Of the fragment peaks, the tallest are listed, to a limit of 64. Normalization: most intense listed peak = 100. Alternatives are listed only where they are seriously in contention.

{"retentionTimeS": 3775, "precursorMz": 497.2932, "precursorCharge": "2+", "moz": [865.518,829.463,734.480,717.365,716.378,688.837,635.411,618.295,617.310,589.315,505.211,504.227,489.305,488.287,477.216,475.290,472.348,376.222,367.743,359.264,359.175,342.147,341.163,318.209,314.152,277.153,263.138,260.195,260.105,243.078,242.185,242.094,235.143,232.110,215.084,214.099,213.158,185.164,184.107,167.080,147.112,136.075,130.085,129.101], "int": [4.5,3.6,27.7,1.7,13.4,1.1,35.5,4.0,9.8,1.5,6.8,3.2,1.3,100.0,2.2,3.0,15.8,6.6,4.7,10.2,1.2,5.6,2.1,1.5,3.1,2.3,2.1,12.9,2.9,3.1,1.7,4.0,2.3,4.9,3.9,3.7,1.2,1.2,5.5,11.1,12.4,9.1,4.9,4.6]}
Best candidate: QMVYLVIK
Confidence: near certain
Alternative assignments: nothing close
PTMs: none
Elemental formula: C47H80N10O11S
Precursor mass error: -1.0 ppm
Bond coverage: 7 of 7
Stretches of unproven order: none
Explained peaks: 129.101: y1-H2O | 130.085: y1-NH3 | 136.075: imm. Y | 147.112: y1 | 185.164: int. LV-CO | 213.158: int. LV | 232.110: a2 | 235.143: int. VY-CO | 242.094: b2-H2O | 242.185: y2-H2O | 243.078: b2-NH3 | 260.105: b2 | 260.195: y2 | 263.138: int. VY | 277.153: int. YL | 318.209: y5(2+) | 341.163: b3-H2O | 342.147: b3-NH3 | 359.175: b3 | 359.264: y3 | 367.743: y6(2+) | 376.222: int. VYL | 472.348: y4 | 475.290: int. VYLV | 488.287: precursor-H2O(2+) | 489.305: int. YLVI | 504.227: b4-H2O | 505.211: b4-NH3 | 617.310: b5-H2O | 618.295: b5-NH3 | 635.411: y5 | 716.378: b6-H2O | 717.365: b6-NH3 | 734.480: y6 | 829.463: b7-H2O | 865.518: y7

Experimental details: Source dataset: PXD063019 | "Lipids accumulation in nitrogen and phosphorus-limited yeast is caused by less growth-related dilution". Organisms in this study: Yarrowia lipolytica and Rhodotorula toruloides. Experimental condition: strain: IFO0880; material: cells; method: label-free data-dependent acquisition, Orbitrap Fusion Lumos. For digestion, trypsin was used. The data were collected using HCD fragmentation.